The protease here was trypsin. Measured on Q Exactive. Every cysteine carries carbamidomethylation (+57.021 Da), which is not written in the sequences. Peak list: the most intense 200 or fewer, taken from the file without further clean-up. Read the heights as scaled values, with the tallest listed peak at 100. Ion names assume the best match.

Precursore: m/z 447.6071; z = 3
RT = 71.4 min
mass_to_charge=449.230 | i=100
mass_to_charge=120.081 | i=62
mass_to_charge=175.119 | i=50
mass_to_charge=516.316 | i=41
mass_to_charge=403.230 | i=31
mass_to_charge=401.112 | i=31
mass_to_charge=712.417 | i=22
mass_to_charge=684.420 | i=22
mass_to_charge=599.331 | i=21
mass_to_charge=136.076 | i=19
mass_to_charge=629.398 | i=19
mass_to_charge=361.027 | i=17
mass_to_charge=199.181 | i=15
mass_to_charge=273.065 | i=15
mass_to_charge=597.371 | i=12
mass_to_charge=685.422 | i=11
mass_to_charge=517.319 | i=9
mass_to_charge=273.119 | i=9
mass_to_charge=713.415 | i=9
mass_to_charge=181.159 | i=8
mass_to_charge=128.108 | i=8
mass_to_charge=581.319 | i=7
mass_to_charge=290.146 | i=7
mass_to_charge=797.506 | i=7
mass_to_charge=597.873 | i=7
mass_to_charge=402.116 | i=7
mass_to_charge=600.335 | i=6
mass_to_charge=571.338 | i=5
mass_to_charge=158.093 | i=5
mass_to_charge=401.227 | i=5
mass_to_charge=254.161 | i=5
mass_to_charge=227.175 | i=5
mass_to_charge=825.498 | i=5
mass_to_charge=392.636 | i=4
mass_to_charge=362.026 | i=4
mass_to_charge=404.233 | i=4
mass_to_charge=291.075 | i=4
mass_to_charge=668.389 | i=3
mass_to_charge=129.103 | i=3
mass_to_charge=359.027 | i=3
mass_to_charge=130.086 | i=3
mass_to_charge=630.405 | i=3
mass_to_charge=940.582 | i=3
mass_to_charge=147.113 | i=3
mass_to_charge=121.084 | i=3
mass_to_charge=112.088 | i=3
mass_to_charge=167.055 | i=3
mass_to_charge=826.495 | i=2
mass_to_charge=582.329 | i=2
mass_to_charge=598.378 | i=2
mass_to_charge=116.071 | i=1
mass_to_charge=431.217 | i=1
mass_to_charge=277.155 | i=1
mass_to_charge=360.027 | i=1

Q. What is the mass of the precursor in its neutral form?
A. It comes to 1339.799 Da, via (m/z − 1.00728) × 3.

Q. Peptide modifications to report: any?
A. None to report.

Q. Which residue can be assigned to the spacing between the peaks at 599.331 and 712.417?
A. gap=113.086; residue=leucine or isoleucine (L/I); residue mass=113.084

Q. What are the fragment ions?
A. 175.119 is y1 +R; 290.146 is y2 +D; 403.230 is y3 +L; 516.316 is y4 +L; 629.398 is y5 +L; 940.582 is y8 +PTI; 597.371 is y10 2+ +PR; 401.227 is b3 +FPR; 599.331 is b5 +PT; 712.417 is b6 +I; 825.498 is b7 +L; 158.093 is y1-NH3; 273.119 is y2-NH3; 581.319 is b5-H2O; 571.338 is a5; 684.420 is a6; 797.506 is a7; 199.181 is int(IL-CO); 227.175 is int(IL); 254.161 is int(PR); 112.088 is imm(R-NH3); 120.081 is imm(F); 121.084 is imm(F) isotope; 404.233 is y3 isotope; 517.319 is y4 isotope; 597.873 is y10 2+ isotope; 598.378 is y10 2+ 2nd isotope; 600.335 is b5 isotope; 630.405 is y5 isotope; 685.422 is a6 isotope; 713.415 is b6 isotope; 826.495 is b7 isotope

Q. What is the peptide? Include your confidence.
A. FPRPTILLLDR, probability 90%; alternatively FPRPTILIIDR, probability 10%
Mass alone cannot separate the I and L versions.

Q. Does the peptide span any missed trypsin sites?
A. Zero missed sites.

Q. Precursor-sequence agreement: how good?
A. Error +1.4 ppm vs. calculated m/z 447.6065.

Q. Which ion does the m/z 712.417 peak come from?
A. m/z 712.417 is assigned as b6, that is, the first 6 residues (FPRPTI), charge 1+.

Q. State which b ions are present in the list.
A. b3, b5, b6 and b7.